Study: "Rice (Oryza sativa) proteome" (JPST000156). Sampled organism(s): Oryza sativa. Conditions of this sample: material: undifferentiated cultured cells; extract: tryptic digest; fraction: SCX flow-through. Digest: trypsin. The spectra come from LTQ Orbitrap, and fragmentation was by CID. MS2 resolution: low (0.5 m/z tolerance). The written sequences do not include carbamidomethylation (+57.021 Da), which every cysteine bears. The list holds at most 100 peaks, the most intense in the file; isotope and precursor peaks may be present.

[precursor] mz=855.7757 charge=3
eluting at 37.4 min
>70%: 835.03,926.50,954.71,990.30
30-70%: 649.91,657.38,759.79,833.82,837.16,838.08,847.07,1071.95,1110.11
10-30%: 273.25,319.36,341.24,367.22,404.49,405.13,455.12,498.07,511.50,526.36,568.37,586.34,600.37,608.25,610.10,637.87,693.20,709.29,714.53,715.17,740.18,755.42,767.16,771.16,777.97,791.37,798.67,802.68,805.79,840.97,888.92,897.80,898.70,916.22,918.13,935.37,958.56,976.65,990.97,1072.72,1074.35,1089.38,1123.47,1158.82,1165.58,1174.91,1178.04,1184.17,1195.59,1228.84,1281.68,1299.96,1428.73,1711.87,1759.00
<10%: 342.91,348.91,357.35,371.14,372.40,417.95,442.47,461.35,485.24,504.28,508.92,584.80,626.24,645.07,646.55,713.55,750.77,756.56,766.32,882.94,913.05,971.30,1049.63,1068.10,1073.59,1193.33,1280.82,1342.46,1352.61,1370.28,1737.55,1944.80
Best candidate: FASVPSGGGGVAVAAAAPAAGGAGGAPAAEAK (probable, 90%)
PTMs: none; Chemical formula: C111H177N33O37; Precursor error: +2.7 ppm; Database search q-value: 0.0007; Source protein: Acidic ribosomal protein P2a-2 (Os01g0191100, A0A0P0UZY4); Residues: 62-93; Protein's organism: Oryza sativa; Order taken from the database: F1-V4, P5-G7, G8-A15, P18-A20, G22-G24, P27-A29, E30-K32
Peak annotations: 405.13 b4, 568.37 y6-H2O, 586.34 y6, 646.55 b7, 657.38 y7, 714.53 y8, 805.79 b20^2, 833.82 b21^2, 888.92 b23-H2O^2, 926.50 b24^2, 954.71 b25^2, 990.30 b26^2, 1110.11 b29^2, 1195.59 y15, 1228.84 b15, 1281.68 b16-H2O, 1352.61 b17-H2O